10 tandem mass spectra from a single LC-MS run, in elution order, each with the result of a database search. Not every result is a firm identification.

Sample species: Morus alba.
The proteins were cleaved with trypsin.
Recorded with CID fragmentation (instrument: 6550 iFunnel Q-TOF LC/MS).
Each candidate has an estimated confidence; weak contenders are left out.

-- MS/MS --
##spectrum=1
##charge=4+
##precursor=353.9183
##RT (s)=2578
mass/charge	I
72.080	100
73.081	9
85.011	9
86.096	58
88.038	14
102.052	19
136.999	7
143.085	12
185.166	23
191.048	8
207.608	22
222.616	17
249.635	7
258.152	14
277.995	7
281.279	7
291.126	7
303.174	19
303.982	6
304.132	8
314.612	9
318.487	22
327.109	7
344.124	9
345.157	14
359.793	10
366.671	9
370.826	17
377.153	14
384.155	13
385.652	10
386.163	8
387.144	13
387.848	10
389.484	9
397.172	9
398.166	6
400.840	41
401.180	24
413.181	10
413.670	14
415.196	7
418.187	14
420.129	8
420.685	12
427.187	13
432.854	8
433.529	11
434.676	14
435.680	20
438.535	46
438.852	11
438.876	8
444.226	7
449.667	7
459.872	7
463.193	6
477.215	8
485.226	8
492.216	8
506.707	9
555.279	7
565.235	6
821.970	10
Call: no peptide assigned

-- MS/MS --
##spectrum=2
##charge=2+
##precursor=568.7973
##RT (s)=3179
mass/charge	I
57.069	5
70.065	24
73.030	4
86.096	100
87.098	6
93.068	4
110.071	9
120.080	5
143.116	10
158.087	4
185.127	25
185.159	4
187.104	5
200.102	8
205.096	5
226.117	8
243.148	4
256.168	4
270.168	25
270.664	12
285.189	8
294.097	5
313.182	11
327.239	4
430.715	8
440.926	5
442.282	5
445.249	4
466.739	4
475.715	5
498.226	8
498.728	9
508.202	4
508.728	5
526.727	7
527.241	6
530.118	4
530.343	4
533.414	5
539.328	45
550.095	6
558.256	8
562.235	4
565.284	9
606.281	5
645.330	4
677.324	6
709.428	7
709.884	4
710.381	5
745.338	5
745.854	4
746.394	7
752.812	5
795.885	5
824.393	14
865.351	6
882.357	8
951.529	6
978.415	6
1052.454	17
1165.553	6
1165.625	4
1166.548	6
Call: AGALFADAC[+57.0215]LK (possible)
Fragment annotation: 606.28 -> y5 | 677.32 -> y6 | 824.39 -> y7 | 200.10 -> b3 | 313.18 -> b4 | 285.19 -> a4 | 86.10 -> L/I immonium | 120.08 -> F immonium | 87.10 -> L/I immonium 13C

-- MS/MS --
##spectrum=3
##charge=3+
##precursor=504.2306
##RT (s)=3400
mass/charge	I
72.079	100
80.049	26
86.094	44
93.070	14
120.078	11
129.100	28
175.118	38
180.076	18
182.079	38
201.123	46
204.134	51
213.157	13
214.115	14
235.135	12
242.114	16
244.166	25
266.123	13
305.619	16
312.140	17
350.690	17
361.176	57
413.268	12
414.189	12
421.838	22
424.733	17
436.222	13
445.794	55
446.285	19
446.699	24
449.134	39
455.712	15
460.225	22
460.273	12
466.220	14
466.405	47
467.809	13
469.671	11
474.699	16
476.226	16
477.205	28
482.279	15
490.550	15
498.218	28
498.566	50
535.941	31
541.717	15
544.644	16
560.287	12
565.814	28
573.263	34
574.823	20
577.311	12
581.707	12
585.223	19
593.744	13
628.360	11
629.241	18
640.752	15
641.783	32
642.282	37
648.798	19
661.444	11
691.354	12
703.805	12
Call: no confident match

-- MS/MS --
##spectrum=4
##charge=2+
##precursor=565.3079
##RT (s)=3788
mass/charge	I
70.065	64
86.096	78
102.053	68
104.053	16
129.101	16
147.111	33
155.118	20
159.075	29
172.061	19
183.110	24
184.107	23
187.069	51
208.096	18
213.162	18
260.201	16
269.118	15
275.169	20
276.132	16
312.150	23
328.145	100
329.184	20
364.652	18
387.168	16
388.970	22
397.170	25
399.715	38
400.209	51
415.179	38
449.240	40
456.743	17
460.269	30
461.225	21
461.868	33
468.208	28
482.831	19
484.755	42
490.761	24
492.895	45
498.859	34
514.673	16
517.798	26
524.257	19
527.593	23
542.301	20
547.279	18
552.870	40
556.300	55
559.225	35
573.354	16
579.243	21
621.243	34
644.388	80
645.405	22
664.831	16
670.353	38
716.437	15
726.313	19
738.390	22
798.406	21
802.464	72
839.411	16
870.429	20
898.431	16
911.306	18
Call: [+27.9949]-LGESAAIEALK (possible); alternatively [+27.9949]-LGESAAIEAIK (possible)
Fragment annotation, taking the likeliest candidate: 147.11 -> y1 | 260.20 -> y2 | 460.27 -> y4 | 573.35 -> y5 | 644.39 -> y6 | 802.46 -> y8 | 328.15 -> b3 | 415.18 -> b4 | 670.35 -> b7 | 870.43 -> b9 | 129.10 -> y1-H2O | 397.17 -> b4-H2O | 468.21 -> b5-H2O | 556.30 -> precursor-H2O^2 | 86.10 -> L/I immonium | 102.05 -> E immonium

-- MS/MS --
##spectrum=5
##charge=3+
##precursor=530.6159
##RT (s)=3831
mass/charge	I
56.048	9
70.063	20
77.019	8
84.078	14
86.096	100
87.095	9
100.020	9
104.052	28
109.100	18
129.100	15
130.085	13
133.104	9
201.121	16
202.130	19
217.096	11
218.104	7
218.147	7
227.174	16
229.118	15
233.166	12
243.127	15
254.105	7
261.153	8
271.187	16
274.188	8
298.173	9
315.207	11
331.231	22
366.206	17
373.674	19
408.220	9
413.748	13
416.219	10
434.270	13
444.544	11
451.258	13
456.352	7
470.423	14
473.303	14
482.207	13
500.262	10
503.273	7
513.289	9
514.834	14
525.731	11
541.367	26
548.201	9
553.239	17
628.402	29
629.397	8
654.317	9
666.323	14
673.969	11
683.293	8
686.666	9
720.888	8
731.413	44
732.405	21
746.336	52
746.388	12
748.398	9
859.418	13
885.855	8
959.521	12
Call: MKELEDICSPIIAK (confident)
Precursor mass error: +3.4 ppm
Source protein: Heat shock cognate 70 kDa protein (L484_025201, W9RUB0)
Fragment annotation: 218.15 -> y2 | 331.23 -> y3 | 541.37 -> y5 | 271.19 -> y5^2 | 628.40 -> y6 | 731.41 -> y7 | 366.21 -> y7^2 | 959.52 -> y9 | 746.34 -> b6 | 373.67 -> b6^2 | 859.42 -> b7 | 129.10 -> y1-H2O | 130.09 -> y1-NH3 | 201.12 -> y2-NH3 | 413.75 -> y8-H2O^2 | 720.89 -> y13-H2O^2 | 243.13 -> b4-NH3^2 | 227.17 -> internal-II | 229.12 -> internal-DI | 298.17 -> internal-SPI | 70.06 -> P immonium | 86.10 -> L/I immonium | 104.05 -> M immonium

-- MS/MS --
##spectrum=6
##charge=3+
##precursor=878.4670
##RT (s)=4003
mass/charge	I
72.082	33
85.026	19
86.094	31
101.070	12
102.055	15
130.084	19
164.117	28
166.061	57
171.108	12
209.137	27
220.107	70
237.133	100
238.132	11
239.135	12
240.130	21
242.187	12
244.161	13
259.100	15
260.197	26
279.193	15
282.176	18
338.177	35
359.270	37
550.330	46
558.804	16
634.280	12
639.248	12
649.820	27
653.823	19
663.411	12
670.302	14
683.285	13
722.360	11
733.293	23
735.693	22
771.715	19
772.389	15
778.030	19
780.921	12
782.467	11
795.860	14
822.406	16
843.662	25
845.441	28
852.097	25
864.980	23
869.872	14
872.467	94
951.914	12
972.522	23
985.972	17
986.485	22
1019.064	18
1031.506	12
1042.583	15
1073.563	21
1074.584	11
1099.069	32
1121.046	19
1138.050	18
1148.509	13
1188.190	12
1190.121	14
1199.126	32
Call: VHTVLISTQHDETVTNDEIAAVLK (possible)
Fragment annotation: 260.20 -> y2 | 359.27 -> y3 | 972.52 -> y9 | 1073.56 -> y10 | 985.97 -> y18^2 | 1099.07 -> y20^2 | 1199.13 -> y22^2 | 237.13 -> b2 | 338.18 -> b3 | 550.33 -> b5 | 663.41 -> b6 | 558.80 -> b10^2 | 1138.05 -> b21^2 | 130.08 -> y1-NH3 | 1190.12 -> y22-H2O^2 | 722.36 -> b13-H2O^2 | 772.39 -> b14-NH3^2 | 822.41 -> b15-H2O^2 | 209.14 -> a2 | 872.47 -> precursor-H2O^3 | 72.08 -> V immonium | 86.09 -> L/I immonium | 101.07 -> Q immonium | 102.06 -> E immonium

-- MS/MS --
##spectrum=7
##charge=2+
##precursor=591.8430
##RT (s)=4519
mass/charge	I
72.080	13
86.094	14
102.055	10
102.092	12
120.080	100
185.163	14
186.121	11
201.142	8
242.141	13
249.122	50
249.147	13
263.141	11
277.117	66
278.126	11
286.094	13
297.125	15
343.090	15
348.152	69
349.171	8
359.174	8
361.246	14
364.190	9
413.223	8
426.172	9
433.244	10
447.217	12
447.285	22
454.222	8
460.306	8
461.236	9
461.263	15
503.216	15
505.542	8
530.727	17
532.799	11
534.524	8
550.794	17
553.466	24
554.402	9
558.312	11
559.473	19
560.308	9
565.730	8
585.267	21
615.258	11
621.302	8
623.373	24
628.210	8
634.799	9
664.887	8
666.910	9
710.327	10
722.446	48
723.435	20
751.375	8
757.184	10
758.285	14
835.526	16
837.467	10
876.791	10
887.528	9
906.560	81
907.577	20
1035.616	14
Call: FEAVIYVLTK (likely)
Fragment annotation: 361.25 -> y3 | 460.31 -> y4 | 623.37 -> y5 | 835.53 -> y7 | 906.56 -> y8 | 1035.62 -> y9 | 277.12 -> b2 | 348.15 -> b3 | 447.22 -> b4 | 560.31 -> b5 | 249.12 -> a2 | 72.08 -> V immonium | 86.09 -> L/I immonium | 102.06 -> E immonium | 120.08 -> F immonium

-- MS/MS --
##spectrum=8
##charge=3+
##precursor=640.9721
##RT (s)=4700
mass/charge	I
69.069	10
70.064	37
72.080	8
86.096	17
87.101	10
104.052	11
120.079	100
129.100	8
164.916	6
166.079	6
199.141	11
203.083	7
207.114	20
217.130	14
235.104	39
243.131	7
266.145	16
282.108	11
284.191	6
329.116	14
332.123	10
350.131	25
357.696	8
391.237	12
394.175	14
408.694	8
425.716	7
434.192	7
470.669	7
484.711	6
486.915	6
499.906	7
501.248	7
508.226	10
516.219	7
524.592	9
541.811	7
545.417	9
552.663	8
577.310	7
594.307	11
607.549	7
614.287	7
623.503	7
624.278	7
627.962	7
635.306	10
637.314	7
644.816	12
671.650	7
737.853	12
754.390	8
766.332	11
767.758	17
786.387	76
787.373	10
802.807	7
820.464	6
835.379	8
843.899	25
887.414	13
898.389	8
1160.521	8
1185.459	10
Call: unassigned

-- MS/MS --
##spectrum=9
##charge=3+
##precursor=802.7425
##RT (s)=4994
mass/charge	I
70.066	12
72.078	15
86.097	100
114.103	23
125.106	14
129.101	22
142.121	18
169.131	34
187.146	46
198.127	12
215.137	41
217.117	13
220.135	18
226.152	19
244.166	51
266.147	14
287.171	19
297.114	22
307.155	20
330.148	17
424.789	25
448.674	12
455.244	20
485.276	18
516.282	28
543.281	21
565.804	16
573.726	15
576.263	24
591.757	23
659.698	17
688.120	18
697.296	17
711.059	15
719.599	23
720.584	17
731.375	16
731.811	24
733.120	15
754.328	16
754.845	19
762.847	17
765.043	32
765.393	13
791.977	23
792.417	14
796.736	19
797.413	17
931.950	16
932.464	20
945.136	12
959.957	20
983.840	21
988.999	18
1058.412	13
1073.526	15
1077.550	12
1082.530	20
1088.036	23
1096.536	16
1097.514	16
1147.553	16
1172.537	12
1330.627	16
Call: unknown

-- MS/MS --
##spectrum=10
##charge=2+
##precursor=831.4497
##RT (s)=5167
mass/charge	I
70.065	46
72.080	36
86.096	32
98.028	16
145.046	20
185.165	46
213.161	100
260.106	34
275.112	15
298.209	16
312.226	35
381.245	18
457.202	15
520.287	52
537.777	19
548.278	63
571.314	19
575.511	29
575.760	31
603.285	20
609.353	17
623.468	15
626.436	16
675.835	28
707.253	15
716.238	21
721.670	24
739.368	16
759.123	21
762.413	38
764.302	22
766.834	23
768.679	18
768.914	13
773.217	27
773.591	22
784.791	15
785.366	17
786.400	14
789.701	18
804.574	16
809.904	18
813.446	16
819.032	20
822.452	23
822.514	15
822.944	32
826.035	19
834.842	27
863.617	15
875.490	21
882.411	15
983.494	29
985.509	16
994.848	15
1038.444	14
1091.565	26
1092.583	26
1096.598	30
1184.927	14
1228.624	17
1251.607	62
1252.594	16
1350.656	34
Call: VLVVC[+57.0215]SELTIPT[+27.9949]FR (possible); alternatively VLVVC[+57.0215]SELT[+27.9949]IPTFR (unlikely)
Fragment annotation, taking the likeliest candidate: 548.28 -> y4 | 762.41 -> y6 | 875.49 -> y7 | 1091.57 -> y9 | 1251.61 -> y10 | 1350.66 -> y11 | 675.84 -> y11^2 | 213.16 -> b2 | 312.23 -> b3 | 571.31 -> b5 | 537.78 -> y9-NH3^2 | 1096.60 -> b10-H2O | 185.17 -> a2 | 260.11 -> internal-VC[+57.0215] | 70.07 -> P immonium | 72.08 -> V immonium | 86.10 -> L/I immonium